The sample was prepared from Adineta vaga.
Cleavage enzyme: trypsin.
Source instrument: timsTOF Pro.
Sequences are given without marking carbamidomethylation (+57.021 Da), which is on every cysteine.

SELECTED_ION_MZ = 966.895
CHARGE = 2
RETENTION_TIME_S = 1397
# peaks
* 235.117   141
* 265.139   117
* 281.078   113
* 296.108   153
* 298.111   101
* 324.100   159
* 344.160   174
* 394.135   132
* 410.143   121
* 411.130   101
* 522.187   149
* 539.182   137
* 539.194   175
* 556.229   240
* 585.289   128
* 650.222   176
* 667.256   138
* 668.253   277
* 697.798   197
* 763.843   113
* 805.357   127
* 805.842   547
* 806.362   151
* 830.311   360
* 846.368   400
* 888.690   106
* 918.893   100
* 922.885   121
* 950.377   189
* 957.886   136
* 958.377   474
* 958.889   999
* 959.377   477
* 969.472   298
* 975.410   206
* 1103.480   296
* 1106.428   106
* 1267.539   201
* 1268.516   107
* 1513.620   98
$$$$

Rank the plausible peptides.
- CYSQQYQECTCLHR | high

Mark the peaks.
296.108 (a2), 324.100 (b2), 411.130 (b3), 539.194 (b4), 585.289 (y4), 650.222 (b5-NH3), 667.256 (b5), 697.798 (y10²⁺), 805.357 (y12²⁺), 830.311 (b6), 846.368 (y6), 957.886 (precursor-H2O²⁺), 958.377 (b7), 959.377 (b7 M+1), 975.410 (y7), 1103.480 (y8)

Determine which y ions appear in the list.
y4, y6, y7, y8, y10 and y12.

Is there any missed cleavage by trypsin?
None present.

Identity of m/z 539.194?
Ion b4 is the peak at m/z 539.194: the first 4 residues (CYSQ), charge 1+.

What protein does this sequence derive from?
Uncharacterized protein (EDS130_LOCUS28864, A0A815BD44, Adineta ricciae), residues 67 to 80; the same sequence is also encoded elsewhere (other genes: 11).